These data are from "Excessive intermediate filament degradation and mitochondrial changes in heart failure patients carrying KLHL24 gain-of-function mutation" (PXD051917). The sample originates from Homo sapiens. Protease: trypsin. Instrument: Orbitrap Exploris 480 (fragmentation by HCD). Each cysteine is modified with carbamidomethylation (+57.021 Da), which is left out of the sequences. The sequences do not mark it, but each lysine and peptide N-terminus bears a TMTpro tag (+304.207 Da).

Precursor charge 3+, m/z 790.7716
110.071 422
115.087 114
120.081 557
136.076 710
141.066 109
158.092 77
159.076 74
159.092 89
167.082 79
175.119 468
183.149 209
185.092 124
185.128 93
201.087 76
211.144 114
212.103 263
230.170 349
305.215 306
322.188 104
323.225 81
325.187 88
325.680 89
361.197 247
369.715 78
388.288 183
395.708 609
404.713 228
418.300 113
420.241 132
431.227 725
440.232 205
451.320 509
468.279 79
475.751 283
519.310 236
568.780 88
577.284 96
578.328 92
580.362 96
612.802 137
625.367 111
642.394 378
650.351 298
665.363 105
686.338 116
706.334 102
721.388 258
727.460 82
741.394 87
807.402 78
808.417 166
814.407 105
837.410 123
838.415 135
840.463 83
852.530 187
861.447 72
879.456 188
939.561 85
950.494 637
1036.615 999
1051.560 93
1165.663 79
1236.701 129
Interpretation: DVMASAALAAEPSPLPGSLIR (confidence 99%)
Modifications: only the fixed ones
Chemical formula: C98[13C]7H177N25[15N]2O32S
Precursor error: -0.8 ppm
Intensity explained: 36%
Cleavages seen: 14 of 20
Measured neutral mass: 2369.293 Da
Annotation:
110.071 422 [?]
115.087 114 [?]
120.081 557 [?]
136.076 710 [?]
141.066 109 [?]
158.092 77 [y1-NH3]
159.076 74 [?]
159.092 89 [?]
167.082 79 [?]
175.119 468 [y1]
183.149 209 [?]
185.092 124 [?]
185.128 93 [?]
201.087 76 [?]
211.144 114 [?]
212.103 263 [?]
230.170 349 [?]
305.215 306 [cleaved tag]
322.188 104 [?]
323.225 81 [?]
325.187 88 [?]
325.680 89 [?]
361.197 247 [?]
369.715 78 [?]
388.288 183 [?]
395.708 609 [?]
404.713 228 [?]
418.300 113 [?]
420.241 132 [b1]
431.227 725 [?]
440.232 205 [?]
451.320 509 [?]
468.279 79 [int(PGSLI)]
475.751 283 [?]
519.310 236 [b2]
568.780 88 [?]
577.284 96 [?]
578.328 92 [?]
580.362 96 [?]
612.802 137 [?]
625.367 111 [y6-NH3]
642.394 378 [y6]
650.351 298 [b3]
665.363 105 [?]
686.338 116 [?]
706.334 102 [?]
721.388 258 [b4]
727.460 82 [?]
741.394 87 [?]
807.402 78 [?]
808.417 166 [b5]
814.407 105 [?]
837.410 123 [?]
838.415 135 [?]
840.463 83 [?]
852.530 187 [y8]
861.447 72 [b6-H2O]
879.456 188 [b6]
939.561 85 [y9]
950.494 637 [b7]
1036.615 999 [y10]
1051.560 93 [?]
1165.663 79 [y11]
1236.701 129 [y12]